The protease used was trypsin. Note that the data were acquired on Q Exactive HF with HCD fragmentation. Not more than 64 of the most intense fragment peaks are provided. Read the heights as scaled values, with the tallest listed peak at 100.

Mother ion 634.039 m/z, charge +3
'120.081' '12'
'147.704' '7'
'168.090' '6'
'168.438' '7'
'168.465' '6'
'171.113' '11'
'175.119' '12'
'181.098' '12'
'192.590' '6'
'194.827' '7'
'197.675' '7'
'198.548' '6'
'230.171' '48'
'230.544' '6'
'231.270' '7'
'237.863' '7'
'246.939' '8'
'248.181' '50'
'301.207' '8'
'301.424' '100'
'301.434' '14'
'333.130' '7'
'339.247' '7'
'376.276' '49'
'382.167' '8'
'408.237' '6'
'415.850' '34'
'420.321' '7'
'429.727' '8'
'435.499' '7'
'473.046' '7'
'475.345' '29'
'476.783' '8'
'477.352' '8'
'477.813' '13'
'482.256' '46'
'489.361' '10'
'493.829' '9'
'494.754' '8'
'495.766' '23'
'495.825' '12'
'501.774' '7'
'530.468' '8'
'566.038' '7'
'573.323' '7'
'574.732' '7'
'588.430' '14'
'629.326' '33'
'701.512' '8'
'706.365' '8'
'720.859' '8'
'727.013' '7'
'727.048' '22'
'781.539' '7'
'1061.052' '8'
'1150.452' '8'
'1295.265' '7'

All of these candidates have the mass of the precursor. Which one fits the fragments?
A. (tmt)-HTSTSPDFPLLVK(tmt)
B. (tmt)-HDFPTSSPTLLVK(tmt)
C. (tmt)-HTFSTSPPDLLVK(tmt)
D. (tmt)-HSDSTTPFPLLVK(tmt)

Answer: B ((tmt)-HDFPTSSPTLLVK(tmt)).

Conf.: 99%
Explained peaks: immonium F 120.081, whole tag 230.171, y1 376.276, y2 475.345, b2 482.256, y7 2+ 493.829, y3 588.430, b3 629.326, y4 701.512